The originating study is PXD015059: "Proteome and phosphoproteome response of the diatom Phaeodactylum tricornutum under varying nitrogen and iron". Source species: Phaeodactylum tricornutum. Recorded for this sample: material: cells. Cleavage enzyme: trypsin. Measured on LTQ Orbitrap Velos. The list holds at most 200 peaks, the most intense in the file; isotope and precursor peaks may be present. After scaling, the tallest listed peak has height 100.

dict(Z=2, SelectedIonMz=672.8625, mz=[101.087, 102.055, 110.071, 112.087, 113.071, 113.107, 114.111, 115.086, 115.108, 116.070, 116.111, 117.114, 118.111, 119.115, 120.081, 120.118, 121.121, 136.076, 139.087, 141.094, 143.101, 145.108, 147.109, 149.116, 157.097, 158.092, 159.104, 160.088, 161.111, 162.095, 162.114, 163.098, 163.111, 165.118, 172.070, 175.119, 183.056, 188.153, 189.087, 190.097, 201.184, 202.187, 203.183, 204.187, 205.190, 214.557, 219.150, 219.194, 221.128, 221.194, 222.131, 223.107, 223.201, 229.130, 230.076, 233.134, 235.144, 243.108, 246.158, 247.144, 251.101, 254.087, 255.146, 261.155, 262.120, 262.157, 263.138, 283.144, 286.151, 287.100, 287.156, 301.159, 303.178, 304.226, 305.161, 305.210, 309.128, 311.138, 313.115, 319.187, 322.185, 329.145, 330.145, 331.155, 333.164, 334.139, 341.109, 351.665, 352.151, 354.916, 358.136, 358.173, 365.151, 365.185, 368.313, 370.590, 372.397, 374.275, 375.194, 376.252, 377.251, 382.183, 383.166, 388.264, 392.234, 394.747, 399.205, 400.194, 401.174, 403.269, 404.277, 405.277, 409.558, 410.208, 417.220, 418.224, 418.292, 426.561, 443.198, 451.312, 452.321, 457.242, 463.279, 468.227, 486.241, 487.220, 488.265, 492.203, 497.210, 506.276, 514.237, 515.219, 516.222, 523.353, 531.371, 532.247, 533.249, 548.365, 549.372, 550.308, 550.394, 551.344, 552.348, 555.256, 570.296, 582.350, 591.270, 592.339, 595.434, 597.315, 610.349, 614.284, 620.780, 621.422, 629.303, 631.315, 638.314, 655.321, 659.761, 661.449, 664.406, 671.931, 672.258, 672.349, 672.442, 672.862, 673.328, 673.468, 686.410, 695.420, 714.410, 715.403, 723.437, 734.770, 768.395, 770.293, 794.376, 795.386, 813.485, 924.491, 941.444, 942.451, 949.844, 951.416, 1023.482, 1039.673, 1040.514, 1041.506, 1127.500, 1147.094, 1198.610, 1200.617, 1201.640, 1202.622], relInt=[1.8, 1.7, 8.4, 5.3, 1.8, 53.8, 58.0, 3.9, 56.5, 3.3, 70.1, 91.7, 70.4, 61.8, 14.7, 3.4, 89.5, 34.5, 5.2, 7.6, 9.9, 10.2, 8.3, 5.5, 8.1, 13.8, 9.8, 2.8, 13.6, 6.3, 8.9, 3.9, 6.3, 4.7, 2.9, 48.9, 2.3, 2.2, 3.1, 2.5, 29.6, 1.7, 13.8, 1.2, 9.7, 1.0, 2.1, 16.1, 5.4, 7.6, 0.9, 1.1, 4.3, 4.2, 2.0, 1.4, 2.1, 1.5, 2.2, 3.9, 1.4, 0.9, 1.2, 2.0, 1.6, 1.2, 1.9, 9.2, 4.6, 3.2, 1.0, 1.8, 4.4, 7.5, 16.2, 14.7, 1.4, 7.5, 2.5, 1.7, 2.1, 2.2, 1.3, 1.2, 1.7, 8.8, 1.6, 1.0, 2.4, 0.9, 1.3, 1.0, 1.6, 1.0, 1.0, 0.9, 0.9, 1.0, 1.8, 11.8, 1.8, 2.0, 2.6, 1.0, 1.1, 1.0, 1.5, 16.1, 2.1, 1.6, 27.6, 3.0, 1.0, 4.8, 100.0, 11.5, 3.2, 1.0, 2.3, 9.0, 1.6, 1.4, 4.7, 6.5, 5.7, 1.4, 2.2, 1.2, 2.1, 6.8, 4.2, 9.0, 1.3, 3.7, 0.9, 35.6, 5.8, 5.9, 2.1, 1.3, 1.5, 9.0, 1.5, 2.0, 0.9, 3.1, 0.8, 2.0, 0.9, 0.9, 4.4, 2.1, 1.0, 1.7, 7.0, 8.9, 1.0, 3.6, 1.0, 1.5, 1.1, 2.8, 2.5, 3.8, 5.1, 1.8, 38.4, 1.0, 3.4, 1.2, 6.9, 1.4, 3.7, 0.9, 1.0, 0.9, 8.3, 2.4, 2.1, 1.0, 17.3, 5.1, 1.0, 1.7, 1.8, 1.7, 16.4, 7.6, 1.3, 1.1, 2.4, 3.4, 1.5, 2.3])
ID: (itraq8)-VFYVN(deam)NGAR (0.95); else (itraq8)-VFYVNN(deam)GAR (0.05)
The doubt is over which residue is modified.
Chemical formula: C54[13C]7H93N16[15N]O17; Calculated mass: 1343.7141 Da; Backbone bonds with an ion: 8 of 8; Order taken from the database: none
Peak assignments under the best match:
- 175.12: y1 +R
- 246.16: y2 +A
- 303.18: y3 +G
- 417.22: y4 +N
- 532.25: y5 +N(deam)
- 631.32: y6 +V
- 794.38: y7 +Y
- 941.44: y8 +F
- 404.28: b1 +(itraq8)-V
- 551.34: b2 +F
- 714.41: b3 +Y
- 813.49: b4 +V
- 158.09: y1-NH3
- 229.13: y2-NH3
- 286.15: y3-NH3
- 400.19: y4-NH3
- 515.22: y5-NH3
- 614.28: y6-NH3
- 523.35: a2
- 686.41: a3
- 672.86: precursor++
- 172.07: NG internal
- 230.08: N(deam)N internal
- 235.14: YV-CO internal
- 243.11: NGA internal
- 263.14: YV internal
- 283.14: FY-CO internal
- 287.10: N(deam)NG internal
- 311.14: FY internal
- 329.15: VN(deam)N internal
- 358.14: N(deam)NGA internal
- 410.21: FYV internal
- 112.09: R-NH3 immonium
- 136.08: Y immonium
- 305.21: whole tag
- 113.11: reporter
- 114.11: reporter
- 115.11: reporter
- 116.11: reporter
- 117.11: reporter
- 118.11: reporter
- 119.12: reporter
- 120.12: reporter
- 121.12: reporter
- 287.16: y3-NH3 iso1
- 405.28: b1 iso1
- 418.22: y4 iso1
- 516.22: y5-NH3 iso1
- 533.25: y5 iso1
- 552.35: b2 iso1
- 795.39: y7 iso1
- 942.45: y8 iso1